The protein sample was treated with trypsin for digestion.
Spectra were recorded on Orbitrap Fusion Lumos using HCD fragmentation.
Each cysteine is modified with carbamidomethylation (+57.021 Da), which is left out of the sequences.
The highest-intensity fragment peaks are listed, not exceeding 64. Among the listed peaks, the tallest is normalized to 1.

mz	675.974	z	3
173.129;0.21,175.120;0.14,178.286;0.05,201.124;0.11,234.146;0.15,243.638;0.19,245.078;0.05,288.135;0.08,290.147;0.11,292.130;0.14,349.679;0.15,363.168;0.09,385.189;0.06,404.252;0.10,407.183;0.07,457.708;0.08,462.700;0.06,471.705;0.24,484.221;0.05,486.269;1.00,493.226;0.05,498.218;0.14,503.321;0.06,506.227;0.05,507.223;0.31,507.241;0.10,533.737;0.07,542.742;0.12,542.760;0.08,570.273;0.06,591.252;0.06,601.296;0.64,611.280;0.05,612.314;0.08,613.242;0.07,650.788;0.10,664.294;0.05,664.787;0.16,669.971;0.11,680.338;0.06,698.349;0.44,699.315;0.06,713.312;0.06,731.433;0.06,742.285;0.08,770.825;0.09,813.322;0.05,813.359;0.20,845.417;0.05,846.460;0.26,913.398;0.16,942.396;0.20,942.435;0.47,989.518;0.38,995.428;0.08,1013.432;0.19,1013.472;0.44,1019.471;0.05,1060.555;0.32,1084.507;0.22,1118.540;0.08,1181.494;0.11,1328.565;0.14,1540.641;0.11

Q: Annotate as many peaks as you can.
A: 173.129 is a2, 175.120 is y1, 201.124 is b2, 243.638 is y4^2, 245.078 is internal DE, 290.147 is y2, 349.679 is y6^2, 407.183 is b7^2, 462.700 is b8-18^2, 471.705 is b8^2, 486.269 is y4, 498.218 is b9-18^2, 507.223 is b9^2, 507.241 is y9^2, 533.737 is b10-18^2, 542.742 is b10^2, 542.760 is y10^2, 570.273 is b5, 591.252 is b11^2, 601.296 is y5, 664.787 is b12^2, 669.971 is p-18^3, 680.338 is y6-18, 698.349 is y6, 713.312 is b13^2, 770.825 is b14^2, 813.359 is b7, 845.417 is y7, 913.398 is y16^2, 942.396 is b8, 942.435 is y8, 995.428 is b9-18, 1013.432 is b9, 1013.472 is y9, 1084.507 is y10, 1181.494 is b11, 1328.565 is b12, 1540.641 is b14

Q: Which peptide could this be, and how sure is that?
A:
1) TVTHMQDEAAN(-nh3)FPDPVDR [90%]

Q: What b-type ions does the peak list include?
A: b2, b5, b7, b8, b9, b10, b11, b12, b13 and b14.